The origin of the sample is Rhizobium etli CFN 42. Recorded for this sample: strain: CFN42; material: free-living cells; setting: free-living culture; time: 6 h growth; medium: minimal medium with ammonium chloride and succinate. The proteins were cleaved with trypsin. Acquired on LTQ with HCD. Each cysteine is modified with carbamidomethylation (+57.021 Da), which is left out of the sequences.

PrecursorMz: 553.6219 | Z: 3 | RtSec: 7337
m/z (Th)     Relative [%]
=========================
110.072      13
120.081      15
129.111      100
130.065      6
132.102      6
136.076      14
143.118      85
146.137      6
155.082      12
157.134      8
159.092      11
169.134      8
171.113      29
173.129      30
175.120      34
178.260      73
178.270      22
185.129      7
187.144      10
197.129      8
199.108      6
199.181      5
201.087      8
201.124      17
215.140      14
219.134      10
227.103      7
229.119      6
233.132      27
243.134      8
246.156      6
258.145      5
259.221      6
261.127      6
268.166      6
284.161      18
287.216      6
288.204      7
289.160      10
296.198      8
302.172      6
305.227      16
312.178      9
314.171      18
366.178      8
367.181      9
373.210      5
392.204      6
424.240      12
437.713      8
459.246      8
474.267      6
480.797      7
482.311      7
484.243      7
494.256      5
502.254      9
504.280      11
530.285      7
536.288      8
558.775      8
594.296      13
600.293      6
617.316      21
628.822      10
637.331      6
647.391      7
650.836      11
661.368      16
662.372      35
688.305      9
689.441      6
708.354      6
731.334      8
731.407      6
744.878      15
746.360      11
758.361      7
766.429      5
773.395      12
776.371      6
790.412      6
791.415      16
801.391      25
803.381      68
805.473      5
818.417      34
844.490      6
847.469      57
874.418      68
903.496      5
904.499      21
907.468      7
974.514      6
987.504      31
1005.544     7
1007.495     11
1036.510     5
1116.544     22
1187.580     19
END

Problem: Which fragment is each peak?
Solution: 143.118 a(2) | 874.418 y(8) | 803.381 y(7) | 175.120 y(1) | 987.504 y(9) | 171.113 b(2) | 1116.544 y(10) | 617.316 y(5) | 1187.580 y(11) | 284.161 int. STL-H2O | 314.171 int. LAE | 120.081 imm. F | 744.878 y(14)²⁺ | 110.072 imm. H | 594.296 y(11)²⁺ | 650.836 y(12)²⁺ | 746.360 y(6) | 312.178 y(2) | 558.775 y(10)²⁺ | 459.246 y(3) | 437.713 y(8)²⁺ | 530.285 y(4) | 600.293 y(5)-NH3 | 302.172 int. STL | 494.256 y(9)²⁺ | 258.145 b(3) | 373.210 int. STLA

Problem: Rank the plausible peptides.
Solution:
- AVSTLAELAGESAFHR: 99%

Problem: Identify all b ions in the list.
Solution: b2 and b3.

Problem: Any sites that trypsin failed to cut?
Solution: None present.